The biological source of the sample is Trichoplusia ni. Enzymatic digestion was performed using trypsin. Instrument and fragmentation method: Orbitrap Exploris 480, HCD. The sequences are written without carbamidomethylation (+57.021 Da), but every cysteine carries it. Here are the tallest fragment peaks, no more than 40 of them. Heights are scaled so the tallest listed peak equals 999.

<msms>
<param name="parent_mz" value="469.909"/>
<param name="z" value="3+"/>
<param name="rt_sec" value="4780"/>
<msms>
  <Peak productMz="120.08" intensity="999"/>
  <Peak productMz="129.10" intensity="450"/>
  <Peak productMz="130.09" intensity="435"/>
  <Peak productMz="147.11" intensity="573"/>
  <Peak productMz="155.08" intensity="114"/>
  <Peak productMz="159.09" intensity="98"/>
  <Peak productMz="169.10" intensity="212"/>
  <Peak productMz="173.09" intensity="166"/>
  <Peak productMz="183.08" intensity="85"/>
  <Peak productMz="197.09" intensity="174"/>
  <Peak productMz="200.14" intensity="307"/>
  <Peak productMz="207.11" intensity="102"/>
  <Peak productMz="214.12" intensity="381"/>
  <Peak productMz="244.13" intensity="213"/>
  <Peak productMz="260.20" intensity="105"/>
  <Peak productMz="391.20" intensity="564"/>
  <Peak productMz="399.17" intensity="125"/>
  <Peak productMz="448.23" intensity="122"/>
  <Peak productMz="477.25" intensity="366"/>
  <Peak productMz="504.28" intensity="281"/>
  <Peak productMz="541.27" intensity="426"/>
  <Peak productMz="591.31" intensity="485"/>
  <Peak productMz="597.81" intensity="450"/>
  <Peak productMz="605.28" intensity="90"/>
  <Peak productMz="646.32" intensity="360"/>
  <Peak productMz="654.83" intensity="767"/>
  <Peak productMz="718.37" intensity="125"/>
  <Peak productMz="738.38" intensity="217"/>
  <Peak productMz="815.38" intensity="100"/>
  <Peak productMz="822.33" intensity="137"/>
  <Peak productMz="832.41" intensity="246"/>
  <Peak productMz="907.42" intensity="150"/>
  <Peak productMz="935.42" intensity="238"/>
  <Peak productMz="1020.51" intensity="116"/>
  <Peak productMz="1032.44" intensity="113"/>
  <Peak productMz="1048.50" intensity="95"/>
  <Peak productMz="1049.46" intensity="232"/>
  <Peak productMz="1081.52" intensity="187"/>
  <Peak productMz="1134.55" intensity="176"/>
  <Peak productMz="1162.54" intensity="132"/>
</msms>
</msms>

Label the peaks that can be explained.
147.11 -> y1 +K, 260.20 -> y2 +L, 477.25 -> y4 +CG, 448.23 -> y7++ +RFD, 1081.52 -> y8 +W, 541.27 -> y8++, 597.81 -> y9++ +I, 654.83 -> y10++ +N, 214.12 -> b2 +VN, 129.10 -> y1-H2O, 130.09 -> y1-NH3, 646.32 -> y10-NH3++, 197.09 -> b2-NH3, 605.28 -> internal WRFD, 120.08 -> imm. F, 159.09 -> imm. W

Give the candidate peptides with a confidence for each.
VNIWRFDCGLK (90%)